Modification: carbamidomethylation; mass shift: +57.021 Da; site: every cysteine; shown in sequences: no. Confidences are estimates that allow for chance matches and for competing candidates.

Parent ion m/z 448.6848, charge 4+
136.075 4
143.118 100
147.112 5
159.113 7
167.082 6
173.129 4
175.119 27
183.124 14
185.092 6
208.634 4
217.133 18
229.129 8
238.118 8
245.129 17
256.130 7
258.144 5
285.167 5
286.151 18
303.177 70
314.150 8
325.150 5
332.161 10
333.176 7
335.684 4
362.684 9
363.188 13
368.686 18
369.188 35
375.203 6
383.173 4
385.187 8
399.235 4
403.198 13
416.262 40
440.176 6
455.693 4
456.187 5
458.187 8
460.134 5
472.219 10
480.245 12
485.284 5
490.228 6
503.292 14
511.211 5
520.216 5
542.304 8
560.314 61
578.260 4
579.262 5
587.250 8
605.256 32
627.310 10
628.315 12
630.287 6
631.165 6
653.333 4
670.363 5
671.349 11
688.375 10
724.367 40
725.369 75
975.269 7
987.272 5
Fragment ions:
y1	175.119
y2	303.177
y3	416.262
y3++	208.634
y4	503.292
y5	560.314
y6	688.375
b2	245.129
b3	332.161
b4	403.198
b5	490.228
b6	605.256
y2-H2O	285.167
y2-NH3	286.151
y3-NH3	399.235
y4-H2O	485.284
y5-H2O	542.304
y6-H2O	670.363
y6-NH3	671.349
y6-H2O++	335.684
b3-H2O	314.150
b4-H2O	385.187
b5-H2O	472.219
b6-H2O	587.250
b9-H2O	987.272
a2	217.133
a4	375.203
internal PS-H2O	167.082
internal PS	185.092
internal PSA-H2O	238.118
internal PSA	256.130
internal GSI	258.144
internal PSASD	458.187
Rank 1: FPSASDMESVQGSIQR with an iron(III) ion in place of three protons (+52.911 Da) (unlocalised) (confidence 90%)

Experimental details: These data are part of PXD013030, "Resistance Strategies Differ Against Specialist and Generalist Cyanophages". The sample: organism: Synechococcus; treatment: cyanophage infection. Proteins were cut into peptides with trypsin. Acquisition details: instrument Q Exactive, fragmentation HCD.